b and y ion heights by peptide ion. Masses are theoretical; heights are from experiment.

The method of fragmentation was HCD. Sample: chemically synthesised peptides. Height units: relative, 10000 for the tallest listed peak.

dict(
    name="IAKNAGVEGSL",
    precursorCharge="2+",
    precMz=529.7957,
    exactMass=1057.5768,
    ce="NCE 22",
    masses=np.array([132.102,185.128,219.134,276.155,313.223,392.222,405.198,420.732,427.266,437.735,464.248,473.254,498.303,504.266,555.325,561.288,632.325,654.393,746.368,783.436,840.457,874.463,927.489,945.500]),
    heights=np.array([3799,5000,4600,4800,600,1700,7700,3000,800,200,8599,800,3101,800,1000,2700,800,10000,1200,7300,3999,7900,3701,4399]),
    ion=["y1","b2","y2","y3","b3","b8(2+)","y4","b9(2+)","b4","y9(2+)","b10(2+)","y10(2+)","b5","y5","b6","y6","y7","b7","y8","b8","b9","y9","b10","y10"]
)